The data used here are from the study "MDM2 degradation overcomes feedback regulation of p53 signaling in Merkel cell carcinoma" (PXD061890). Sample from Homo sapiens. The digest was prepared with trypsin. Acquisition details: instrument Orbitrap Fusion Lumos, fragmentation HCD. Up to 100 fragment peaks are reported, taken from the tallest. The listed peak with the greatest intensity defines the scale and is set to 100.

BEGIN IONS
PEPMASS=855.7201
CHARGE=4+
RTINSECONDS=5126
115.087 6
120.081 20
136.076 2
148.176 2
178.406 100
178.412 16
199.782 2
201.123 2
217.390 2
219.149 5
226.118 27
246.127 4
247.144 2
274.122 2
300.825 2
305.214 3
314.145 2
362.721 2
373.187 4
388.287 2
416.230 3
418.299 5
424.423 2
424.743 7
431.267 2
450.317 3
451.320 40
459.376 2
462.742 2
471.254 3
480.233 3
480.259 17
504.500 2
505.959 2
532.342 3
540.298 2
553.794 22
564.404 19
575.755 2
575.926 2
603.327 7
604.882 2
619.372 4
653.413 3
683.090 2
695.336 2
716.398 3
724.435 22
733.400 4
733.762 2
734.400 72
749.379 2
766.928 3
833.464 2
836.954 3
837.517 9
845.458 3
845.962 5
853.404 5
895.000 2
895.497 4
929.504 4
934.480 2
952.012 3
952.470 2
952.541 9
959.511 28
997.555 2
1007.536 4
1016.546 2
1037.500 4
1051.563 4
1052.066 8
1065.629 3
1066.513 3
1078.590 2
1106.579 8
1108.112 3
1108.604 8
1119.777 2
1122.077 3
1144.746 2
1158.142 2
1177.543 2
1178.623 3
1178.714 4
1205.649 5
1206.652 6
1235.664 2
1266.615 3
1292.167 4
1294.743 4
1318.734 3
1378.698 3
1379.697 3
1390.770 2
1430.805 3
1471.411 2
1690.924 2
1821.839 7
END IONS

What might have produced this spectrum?
(tmtpro)-LNSDPQFVLAQNVGTTHDLLDIC(cam)LK(tmtpro) 99%

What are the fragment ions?
- 120.081: imm(F)
- 219.149: internal-FV-28
- 226.118: internal-PQ
- 246.127: internal-IC(cam)-28
- 247.144: internal-FV
- 274.122: internal-IC(cam)
- 305.214: whole tag
- 314.145: internal-AQN
- 362.721: y3^2+
- 373.187: internal-PQF
- 418.299: b1
- 431.267: internal-FVLA
- 451.320: y1
- 532.342: b2
- 564.404: y2
- 619.372: b3
- 724.435: y3
- 734.400: b4
- 836.954: y12-17^2+
- 837.517: y4
- 845.458: y12^2+
- 895.000: y13^2+
- 952.012: y14^2+
- 952.541: y5
- 959.511: b6
- 1007.536: y15-17^2+
- 1051.563: y16^2+
- 1052.066: y16^2+ iso1
- 1065.629: y6
- 1078.590: a7
- 1106.579: b7
- 1108.112: y17^2+
- 1178.714: y7
- 1205.649: b8
- 1206.652: b8 iso1
- 1292.167: b21^2+
- 1318.734: b9
- 1430.805: y9

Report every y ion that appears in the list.
y1, y2, y3, y4, y5, y6, y7, y9, y12, y13, y14, y16 and y17.

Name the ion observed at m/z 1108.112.
That's y17^2+ at m/z 1108.112, in other words the last 17 residues (LAQNVGTTHDLLDICLK), charge 2+.

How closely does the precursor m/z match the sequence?
+2.8 ppm, based on a calculated m/z of 855.7177.